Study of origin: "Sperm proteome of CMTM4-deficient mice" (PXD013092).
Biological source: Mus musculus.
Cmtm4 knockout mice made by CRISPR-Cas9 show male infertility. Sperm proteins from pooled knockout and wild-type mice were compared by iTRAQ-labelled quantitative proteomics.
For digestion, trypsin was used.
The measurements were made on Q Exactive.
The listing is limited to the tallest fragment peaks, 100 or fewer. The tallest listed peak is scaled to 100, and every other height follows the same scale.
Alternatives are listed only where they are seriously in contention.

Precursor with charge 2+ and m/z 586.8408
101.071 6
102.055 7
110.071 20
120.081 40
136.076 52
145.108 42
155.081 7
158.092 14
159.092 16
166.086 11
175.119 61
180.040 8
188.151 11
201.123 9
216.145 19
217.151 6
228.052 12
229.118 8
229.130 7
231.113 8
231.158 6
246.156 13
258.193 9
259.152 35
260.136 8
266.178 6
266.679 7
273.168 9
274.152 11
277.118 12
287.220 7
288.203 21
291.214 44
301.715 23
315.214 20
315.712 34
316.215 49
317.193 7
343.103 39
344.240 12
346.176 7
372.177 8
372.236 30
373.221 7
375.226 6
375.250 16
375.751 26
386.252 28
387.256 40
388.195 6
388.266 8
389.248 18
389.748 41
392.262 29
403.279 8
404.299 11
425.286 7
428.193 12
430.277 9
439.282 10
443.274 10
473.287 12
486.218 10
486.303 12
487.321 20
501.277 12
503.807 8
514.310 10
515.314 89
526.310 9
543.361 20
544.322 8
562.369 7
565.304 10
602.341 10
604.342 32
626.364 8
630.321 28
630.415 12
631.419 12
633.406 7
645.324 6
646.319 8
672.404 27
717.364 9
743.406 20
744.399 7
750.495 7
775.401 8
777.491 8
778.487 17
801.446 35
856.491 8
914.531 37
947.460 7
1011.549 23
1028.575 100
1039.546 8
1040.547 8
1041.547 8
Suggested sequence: [iTRAQ4plex]-NIEEILAAR [secure, 99%]
Mods: an iTRAQ 4-plex tag on the N-terminus | Molecular formula: C48[13C]3H89N14[15N]O16 | Theoretical neutral mass: 1171.6683 Da | Precursor mass error: -1.0 ppm | Cleavages seen: 8 of 8 | Organism: Mus musculus | Precursor neutral mass: 1171.667 Da
Fragment assignments: {"102.055": "imm(E)", "145.108": "whole tag", "158.092": "y1-17", "175.119": "y1", "229.130": "y2-17", "231.158": "a1", "246.156": "y2", "259.152": "b1", "317.193": "y3", "344.240": "a2", "372.177": "internal IEE", "372.236": "b2", "430.277": "y4", "473.287": "a3", "501.277": "b3", "543.361": "y5", "630.321": "b4", "672.404": "y6", "743.406": "b5", "801.446": "y7", "856.491": "b6", "914.531": "y8"}